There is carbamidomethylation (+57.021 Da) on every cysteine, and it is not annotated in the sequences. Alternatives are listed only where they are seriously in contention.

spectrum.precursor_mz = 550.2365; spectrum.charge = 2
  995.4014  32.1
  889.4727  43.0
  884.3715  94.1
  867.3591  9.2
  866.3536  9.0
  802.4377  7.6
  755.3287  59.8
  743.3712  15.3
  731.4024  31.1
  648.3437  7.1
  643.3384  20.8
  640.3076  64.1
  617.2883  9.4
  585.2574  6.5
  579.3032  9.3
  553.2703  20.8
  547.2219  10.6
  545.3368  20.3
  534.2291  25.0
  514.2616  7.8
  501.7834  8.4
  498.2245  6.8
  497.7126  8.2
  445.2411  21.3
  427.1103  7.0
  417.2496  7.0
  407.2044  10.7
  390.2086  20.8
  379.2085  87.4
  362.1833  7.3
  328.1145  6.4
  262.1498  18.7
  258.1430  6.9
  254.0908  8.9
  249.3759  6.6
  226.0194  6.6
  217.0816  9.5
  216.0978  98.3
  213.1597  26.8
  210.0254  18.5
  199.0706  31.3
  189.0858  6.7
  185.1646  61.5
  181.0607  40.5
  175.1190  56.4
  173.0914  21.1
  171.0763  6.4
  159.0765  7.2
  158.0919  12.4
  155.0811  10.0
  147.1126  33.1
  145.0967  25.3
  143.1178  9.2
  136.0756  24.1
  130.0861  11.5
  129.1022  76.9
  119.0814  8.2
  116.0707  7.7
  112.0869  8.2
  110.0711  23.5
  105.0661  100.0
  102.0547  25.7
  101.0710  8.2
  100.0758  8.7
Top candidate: SQEN[Deamidated]SYQSR
Probability correct: 99%
Runners-up: none
Modified residues: deamidation on N4
Molecular formula: C43H66N14O20
Calculated monoisotopic mass: 1098.4578 Da
Precursor mass error: +0.6 ppm
Matched intensity: 40%
Bond coverage: 7 of 8
Protein's organism: Homo sapiens
Neutral mass: 1098.458 Da
Order not fixed by the main ion series: S1-Q2
Ion assignments: 101.0710 (Imm-Q), 102.0547 (Imm-E), 112.0869 (Imm-R-NH3), 136.0756 (Imm-Y), 158.0919 (y1-NH3), 175.1190 (y1), 199.0706 (b2-NH3), 216.0978 (b2), 262.1498 (y2), 328.1145 (b3-NH3), 390.2086 (y3), 497.7126 (y8-H2O++), 553.2703 (y4), 640.3076 (y5), 755.3287 (y6), 866.3536 (y7-H2O), 867.3591 (y7-H2O isotope), 884.3715 (y7), 995.4014 (y8-NH3)

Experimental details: Sample organism: Homo sapiens. The digestion used trypsin. The technique used to fragment the peptides was HCD.